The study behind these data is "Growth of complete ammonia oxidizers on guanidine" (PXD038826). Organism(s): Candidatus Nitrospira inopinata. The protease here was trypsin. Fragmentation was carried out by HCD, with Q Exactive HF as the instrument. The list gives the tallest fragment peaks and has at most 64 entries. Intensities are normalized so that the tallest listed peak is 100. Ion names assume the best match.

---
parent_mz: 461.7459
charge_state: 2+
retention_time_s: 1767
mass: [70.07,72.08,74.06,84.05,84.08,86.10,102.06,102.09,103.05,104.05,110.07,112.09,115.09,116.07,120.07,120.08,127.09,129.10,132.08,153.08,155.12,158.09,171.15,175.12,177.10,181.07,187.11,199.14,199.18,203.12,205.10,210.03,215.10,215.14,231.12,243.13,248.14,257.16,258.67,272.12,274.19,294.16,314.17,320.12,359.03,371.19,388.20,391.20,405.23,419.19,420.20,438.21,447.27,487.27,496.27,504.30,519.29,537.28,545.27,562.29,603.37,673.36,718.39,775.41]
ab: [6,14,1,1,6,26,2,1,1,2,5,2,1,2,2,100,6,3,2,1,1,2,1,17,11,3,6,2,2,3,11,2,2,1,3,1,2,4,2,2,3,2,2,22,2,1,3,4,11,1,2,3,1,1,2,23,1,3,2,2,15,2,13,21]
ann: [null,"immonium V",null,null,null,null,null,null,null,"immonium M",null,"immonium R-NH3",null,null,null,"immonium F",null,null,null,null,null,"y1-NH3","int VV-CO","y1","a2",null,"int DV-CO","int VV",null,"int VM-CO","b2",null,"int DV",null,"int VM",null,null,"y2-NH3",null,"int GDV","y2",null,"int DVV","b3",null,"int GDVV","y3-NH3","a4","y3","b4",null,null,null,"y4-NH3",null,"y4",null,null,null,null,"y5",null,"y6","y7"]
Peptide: FGDVVMVR [near certain]
Monoisotopic mass: 921.4742 Da
Precursor mass error: +3.3 ppm
Bond coverage: 7 of 7
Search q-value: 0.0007
Source protein: Arginine biosynthesis bifunctional protein ArgJ (argJ, A0A0S4KVR0)
Organism: Candidatus Nitrospira
Residues whose order the peaks leave open: none